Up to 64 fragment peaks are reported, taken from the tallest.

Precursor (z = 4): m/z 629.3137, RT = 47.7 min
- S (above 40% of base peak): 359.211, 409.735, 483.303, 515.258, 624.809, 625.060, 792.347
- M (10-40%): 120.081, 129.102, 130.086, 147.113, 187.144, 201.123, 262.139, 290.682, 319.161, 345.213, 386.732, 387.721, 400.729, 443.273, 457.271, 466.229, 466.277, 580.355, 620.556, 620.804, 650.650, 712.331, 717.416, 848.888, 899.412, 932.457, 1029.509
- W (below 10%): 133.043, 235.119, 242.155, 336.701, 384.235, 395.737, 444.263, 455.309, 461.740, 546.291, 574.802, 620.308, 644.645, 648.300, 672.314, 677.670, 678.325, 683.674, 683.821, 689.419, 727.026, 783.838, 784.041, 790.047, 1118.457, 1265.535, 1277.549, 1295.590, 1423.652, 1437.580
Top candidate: QRVVPHTLC(+57.02)GAGSNDRNSVFGDK (confident, 99%)
PTMs: carbamidomethylation on C9; Mass error: +2.5 ppm; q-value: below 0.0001; Order not fixed by the main ion series: Q1-V3, G12-D15, R16-S18
Peak annotations: 120.081 = imm(F), 129.102 = y1-H2O, 130.086 = y1-NH3, 133.043 = imm(C(cam)), 147.113 = y1, 235.119 = int PH, 242.155 = b4++, 262.139 = y2, 290.682 = b5++, 319.161 = y3, 359.211 = b6++, 384.235 = b3, 400.729 = b7-H2O++, 409.735 = b7++, 455.309 = a4, 457.271 = b8-H2O++, 461.740 = y8++, 466.229 = y4, 466.277 = b8++, 483.303 = b4, 546.291 = b9++, 574.802 = b10++, 580.355 = b5, 624.809 = parent-H2O++++, 625.060 = parent-NH3++++, 648.300 = y12++, 650.650 = b18+++, 683.674 = b19+++, 683.821 = y13++, 689.419 = a6, 712.331 = y14++, 717.416 = b6, 783.838 = y15-NH3++, 790.047 = b22+++, 792.347 = y15++, 848.888 = y16++, 899.412 = y17++, 1295.590 = y12, 1423.652 = y14

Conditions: Proteins were proteolysed with trypsin. These are HCD spectra acquired on Orbitrap Exploris 480.